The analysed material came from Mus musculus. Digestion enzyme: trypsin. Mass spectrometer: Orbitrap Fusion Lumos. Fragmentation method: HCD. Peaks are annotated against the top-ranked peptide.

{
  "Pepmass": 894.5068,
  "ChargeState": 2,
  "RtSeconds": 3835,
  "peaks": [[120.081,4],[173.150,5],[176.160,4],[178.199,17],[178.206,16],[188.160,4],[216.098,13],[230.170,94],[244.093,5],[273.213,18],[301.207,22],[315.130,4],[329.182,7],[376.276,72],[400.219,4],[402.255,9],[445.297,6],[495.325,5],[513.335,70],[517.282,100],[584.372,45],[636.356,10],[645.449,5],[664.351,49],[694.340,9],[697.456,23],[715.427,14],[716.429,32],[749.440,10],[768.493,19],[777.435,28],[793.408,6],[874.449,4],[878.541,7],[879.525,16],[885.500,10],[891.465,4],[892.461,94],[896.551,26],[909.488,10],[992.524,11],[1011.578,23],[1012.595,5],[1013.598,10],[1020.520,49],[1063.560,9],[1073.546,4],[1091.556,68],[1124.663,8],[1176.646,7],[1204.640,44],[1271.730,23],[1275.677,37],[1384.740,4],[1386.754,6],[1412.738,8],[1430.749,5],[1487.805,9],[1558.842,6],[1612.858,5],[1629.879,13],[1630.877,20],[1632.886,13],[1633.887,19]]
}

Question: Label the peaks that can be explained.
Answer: y1 +K(+229.16) at 376.28, y2 +H at 513.34, y3 +A at 584.37, y4 +L at 697.46, y5 +A at 768.49, y6 +Q at 896.55, y7 +D at 1011.58, y8 +I at 1124.66, y9 +F at 1271.73, y10 +D at 1386.75, y11 +T at 1487.81, b1 +(+229.16)-A at 301.21, b2 +T at 402.26, b3 +D at 517.28, b4 +F at 664.35, b5 +I at 777.44, b6 +D at 892.46, b7 +Q at 1020.52, b8 +A at 1091.56, b9 +L at 1204.64, b10 +A at 1275.68, b11 +H at 1412.74, y2-H2O at 495.33, y6-NH3 at 879.53, b6-H2O at 874.45, b8-H2O at 1073.55, a1 at 273.21, a4 at 636.36, a5 at 749.44, a7 at 992.52, a8 at 1063.56, a9 at 1176.65, a11 at 1384.74, parent-H2O++ at 885.50, int(DQ-CO) at 216.10, int(DQ) at 244.09, int(DQA) at 315.13, imm. F at 120.08, intact tag at 230.17

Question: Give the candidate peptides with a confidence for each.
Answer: (+229.16)-ATDFIDQALAHK(+229.16)
Conf.: very high, 99%
Could also be: -

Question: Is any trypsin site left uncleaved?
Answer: Missed sites: 0.

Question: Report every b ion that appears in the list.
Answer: b1, b2, b3, b4, b5, b6, b7, b8, b9, b10 and b11.

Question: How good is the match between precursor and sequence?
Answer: Compared with the calculated m/z (894.5064), the error amounts to +0.4 ppm.

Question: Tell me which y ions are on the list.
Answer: y1, y2, y3, y4, y5, y6, y7, y8, y9, y10 and y11.